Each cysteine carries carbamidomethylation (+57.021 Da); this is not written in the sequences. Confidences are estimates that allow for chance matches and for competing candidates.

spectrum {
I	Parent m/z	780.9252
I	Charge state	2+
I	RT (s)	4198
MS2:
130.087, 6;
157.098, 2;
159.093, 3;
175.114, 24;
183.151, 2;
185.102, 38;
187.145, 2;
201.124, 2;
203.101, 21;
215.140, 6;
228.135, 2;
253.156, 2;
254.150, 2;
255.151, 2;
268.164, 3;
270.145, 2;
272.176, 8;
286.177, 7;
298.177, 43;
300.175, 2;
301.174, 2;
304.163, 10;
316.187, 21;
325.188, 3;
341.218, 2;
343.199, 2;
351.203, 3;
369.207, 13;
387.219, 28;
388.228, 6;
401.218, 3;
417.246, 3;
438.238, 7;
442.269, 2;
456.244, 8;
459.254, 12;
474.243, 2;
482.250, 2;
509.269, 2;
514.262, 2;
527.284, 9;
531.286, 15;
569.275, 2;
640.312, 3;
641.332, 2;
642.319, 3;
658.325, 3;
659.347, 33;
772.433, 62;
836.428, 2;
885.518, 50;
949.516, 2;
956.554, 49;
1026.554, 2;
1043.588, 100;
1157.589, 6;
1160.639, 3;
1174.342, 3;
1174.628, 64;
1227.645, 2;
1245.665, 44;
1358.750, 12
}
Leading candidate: TTLAMSAILQNIER
Confidence in the match: 99%
PTMs: none; Molecular formula: C66H117N19O22S; Mass error: +1.1 ppm; Backbone bonds with an ion: 11 of 13; Neutral mass: 1559.836 Da; Order taken from the database: E13-R14
Peak assignments: 1043.59: y(9) | 1174.63: y(10) | 772.43: y(6) | 885.52: y(7) | 956.55: y(8) | 1245.67: y(11) | 298.18: b(3)-H2O | 659.35: y(5) | 316.19: b(3) | 203.10: b(2) | 531.29: y(4) | 1358.75: y(12) | 304.16: y(2) | 286.18: internal TLA | 215.14: internal TL | 658.33: b(7)-H2O | 417.25: y(3) | 642.32: y(5)-NH3 | 268.16: internal TLA-H2O | 514.26: y(4)-NH3 | 187.15: internal TL-CO | 641.33: y(5)-H2O | 1227.65: y(11)-H2O | 1026.55: y(9)-NH3 | 228.14: internal NI

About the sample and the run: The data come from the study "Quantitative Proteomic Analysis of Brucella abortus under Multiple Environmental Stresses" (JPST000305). Sample from Brucella abortus. Recorded for this sample: strain: 104-M; material: cells. The peptides come from proteins digested with trypsin. Acquisition instrument: Q Exactive.